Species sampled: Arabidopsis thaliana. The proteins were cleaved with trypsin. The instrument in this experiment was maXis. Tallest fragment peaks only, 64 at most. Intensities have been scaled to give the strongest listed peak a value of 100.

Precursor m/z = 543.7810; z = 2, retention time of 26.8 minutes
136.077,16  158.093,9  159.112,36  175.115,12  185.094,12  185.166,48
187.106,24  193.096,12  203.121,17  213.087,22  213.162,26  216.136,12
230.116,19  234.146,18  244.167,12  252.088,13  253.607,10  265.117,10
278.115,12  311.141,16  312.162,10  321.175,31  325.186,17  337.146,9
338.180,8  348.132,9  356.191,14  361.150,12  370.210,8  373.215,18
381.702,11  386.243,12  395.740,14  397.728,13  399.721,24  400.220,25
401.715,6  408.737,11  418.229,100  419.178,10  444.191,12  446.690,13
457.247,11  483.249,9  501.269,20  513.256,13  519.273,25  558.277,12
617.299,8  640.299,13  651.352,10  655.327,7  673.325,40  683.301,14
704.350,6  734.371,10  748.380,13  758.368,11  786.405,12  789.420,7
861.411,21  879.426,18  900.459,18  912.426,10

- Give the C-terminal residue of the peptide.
  Arginine, symbol R.

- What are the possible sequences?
  SVNINGEPTR - 98%

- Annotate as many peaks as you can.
  673.325 = y6; 159.112 = a2; 187.106 = b2; 373.215 = y3; 900.459 = y8; 356.191 = y3-NH3; 175.115 = y1; 786.405 = y7; 912.426 = b9; 158.093 = y1-NH3; 655.327 = y6-H2O

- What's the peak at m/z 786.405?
  The peak at m/z 786.405 comes from y7, that is, the last 7 residues (INGEPTR), charge 1+.